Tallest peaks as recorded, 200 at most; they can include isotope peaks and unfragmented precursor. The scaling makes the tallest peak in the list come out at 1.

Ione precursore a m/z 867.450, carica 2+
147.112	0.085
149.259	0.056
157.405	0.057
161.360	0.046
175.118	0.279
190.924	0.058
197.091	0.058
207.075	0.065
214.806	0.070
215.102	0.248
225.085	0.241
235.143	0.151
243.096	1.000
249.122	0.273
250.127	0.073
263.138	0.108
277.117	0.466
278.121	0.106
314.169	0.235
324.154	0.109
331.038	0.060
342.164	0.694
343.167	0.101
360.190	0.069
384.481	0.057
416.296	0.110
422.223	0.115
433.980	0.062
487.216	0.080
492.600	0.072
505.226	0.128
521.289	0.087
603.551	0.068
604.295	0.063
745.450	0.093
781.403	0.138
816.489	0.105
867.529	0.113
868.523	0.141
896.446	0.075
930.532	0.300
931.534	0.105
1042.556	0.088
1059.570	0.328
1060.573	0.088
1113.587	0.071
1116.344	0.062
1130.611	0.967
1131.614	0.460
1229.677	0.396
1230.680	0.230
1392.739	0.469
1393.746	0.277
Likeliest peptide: [Acetyl]-EAVYVAENASLELKR (prob. 70%)
Assignments: {"175.118": "y1", "215.102": "a2", "225.085": "b2-H2O", "235.143": "internal VY-CO", "243.096": "b2", "263.138": "internal VY", "314.169": "a3", "324.154": "b3-H2O", "342.164": "b3", "343.167": "b3 M+1", "416.296": "y3", "487.216": "b4-H2O", "505.226": "b4", "521.289": "y9-H2O^2", "604.295": "b5", "745.450": "y6", "816.489": "y7", "930.532": "y8", "931.534": "y8 M+1", "1059.570": "y9", "1060.573": "y9 M+1", "1113.587": "y10-NH3", "1130.611": "y10", "1131.614": "y10 M+1", "1229.677": "y11", "1230.680": "y11 M+1", "1392.739": "y12", "1393.746": "y12 M+1"}

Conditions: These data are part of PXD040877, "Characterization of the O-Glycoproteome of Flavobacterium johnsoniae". The analysed material came from Flavobacterium johnsoniae UW101. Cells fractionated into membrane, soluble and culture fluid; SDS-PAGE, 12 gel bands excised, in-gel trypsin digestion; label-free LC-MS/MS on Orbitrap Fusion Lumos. The proteins underwent trypsin digestion. Source instrument: Orbitrap Fusion Lumos.